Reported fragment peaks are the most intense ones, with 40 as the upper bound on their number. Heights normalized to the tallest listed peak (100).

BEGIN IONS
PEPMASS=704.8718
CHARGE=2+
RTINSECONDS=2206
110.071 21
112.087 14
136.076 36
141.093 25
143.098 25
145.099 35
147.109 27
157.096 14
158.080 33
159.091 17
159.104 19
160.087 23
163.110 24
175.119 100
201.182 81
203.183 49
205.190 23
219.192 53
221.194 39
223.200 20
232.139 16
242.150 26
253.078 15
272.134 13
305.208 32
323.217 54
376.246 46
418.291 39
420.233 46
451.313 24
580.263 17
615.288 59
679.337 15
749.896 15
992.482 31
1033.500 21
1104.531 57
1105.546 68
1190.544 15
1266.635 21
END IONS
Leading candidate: (itraq8)-AAEELTWER (possible) or (itraq8)-AGGRQM(ox)AQGGR (unlikely)
The evidence is split between these peptides.
Peaks accounted for for the first candidate: 112.087 -> imm R-NH3; 159.091 -> imm W; 175.119 -> y1; 376.246 -> b1; 1033.500 -> y8

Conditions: Material from Penaeus vannamei was analysed. Recorded for this sample: material: hepatopancreas; treatment: white spot syndrome virus infection; time: 12 h post infection. The protease used was trypsin. Spectrometer: Q Exactive HF.